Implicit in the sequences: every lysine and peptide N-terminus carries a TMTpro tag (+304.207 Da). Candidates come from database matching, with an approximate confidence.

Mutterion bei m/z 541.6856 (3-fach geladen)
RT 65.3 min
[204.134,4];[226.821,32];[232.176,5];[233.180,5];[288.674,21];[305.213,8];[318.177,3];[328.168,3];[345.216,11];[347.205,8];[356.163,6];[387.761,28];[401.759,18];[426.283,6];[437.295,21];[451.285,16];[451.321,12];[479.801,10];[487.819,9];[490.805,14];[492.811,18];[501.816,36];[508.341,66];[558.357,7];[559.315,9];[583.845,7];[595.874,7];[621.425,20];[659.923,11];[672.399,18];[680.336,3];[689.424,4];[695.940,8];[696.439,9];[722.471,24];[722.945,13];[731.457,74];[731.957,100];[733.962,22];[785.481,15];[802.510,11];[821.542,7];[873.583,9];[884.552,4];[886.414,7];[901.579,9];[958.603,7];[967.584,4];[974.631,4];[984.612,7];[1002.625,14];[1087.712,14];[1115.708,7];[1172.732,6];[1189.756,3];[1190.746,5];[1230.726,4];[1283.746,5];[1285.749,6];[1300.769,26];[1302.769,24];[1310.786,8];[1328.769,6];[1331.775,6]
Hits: {"RDLIVTIGK": "99%"}
PTMs: only the fixed ones | Mass error: -1.6 ppm | Matched intensity: 41% | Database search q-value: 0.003 | Order not fixed by the main ion series: R1-D2
Fragment ions: {"451.321": "y1", "508.341": "y2", "621.425": "y3", "722.471": "y4", "821.542": "y5", "288.674": "b2++", "689.424": "b3", "345.216": "b3++", "802.510": "b4", "401.759": "b4++", "901.579": "b5", "1002.625": "b6", "501.816": "b6++", "1115.708": "b7", "558.357": "b7++", "1172.732": "b8", "559.315": "b2-NH3", "672.399": "b3-NH3", "785.481": "b4-NH3", "884.552": "b5-NH3", "984.612": "b6-H2O", "492.811": "b6-H2O++", "873.583": "a5", "974.631": "a6", "1087.712": "a7", "305.213": "tag ion"}

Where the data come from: Proteins were subjected to digestion with trypsin. Acquisition instrument: Orbitrap Fusion Lumos.